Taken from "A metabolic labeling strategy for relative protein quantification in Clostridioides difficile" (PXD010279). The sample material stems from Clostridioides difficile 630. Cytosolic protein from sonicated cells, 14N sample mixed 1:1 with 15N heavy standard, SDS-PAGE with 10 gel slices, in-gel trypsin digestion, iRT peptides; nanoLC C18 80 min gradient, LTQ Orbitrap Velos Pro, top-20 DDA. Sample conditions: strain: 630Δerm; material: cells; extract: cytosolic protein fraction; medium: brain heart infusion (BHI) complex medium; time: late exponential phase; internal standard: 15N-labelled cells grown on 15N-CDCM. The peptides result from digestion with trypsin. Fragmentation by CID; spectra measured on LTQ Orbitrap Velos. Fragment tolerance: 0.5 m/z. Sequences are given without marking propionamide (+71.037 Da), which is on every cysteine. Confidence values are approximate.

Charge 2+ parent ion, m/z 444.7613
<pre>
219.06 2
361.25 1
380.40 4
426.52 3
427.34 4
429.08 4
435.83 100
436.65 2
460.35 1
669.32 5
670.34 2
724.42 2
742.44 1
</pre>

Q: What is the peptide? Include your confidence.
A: EGNKVTLK
Estimated probability: 0.99

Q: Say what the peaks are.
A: prec-H2O++ at 435.83, y7++ at 380.40, b4+ at 429.08, b7-H2O+ at 724.42, y3+ at 361.25